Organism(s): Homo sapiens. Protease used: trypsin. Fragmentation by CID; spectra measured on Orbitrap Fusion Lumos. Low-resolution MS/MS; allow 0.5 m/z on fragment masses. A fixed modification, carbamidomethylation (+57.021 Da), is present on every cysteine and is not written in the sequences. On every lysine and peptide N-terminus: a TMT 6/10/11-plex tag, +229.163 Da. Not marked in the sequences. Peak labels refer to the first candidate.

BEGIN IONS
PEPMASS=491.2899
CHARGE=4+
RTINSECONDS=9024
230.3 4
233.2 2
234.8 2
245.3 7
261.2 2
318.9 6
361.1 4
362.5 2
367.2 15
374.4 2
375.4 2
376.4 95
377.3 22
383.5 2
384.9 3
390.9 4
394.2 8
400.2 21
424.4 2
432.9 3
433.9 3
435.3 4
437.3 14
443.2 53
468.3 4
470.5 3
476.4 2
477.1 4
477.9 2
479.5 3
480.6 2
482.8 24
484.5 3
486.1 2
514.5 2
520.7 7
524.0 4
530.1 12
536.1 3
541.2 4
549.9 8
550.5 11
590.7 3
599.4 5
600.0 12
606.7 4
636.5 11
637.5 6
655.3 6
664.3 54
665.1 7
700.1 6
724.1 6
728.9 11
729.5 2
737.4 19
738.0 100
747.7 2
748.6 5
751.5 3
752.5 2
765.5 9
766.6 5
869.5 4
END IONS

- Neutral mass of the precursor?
  1961.130 Da, where the mass equals 4 times (m/z − 1.00728).

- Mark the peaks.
  376.4: y_1
636.5: y_3
765.5: y_4
468.3: b_2
751.5: b_4
599.4: b_8^2
400.2: b_8^3
664.3: b_9^2
443.2: b_9^3
737.4: b_10^2
530.1: b_11^3
367.2: b_1 or b_7^3
728.9: b_10-18^2 or b_10-17^2
377.3: y_1 iso1
637.5: y_3 iso1
766.6: y_4 iso1

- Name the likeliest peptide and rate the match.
  HTPWPHIVEFLK - secure, 99%

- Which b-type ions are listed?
  b2, b4, b8, b9, b10 and b11.

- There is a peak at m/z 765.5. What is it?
  It is y_4 at m/z 765.5: the last 4 residues (EFLK), charge 1+.

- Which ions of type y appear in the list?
  y1, y3 and y4.

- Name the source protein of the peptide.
  tRNA (carboxymethyluridine(34)-5-O)-methyltransferase ALKBH8 (ALKBH8, Q96BT7), residues 391 to 402.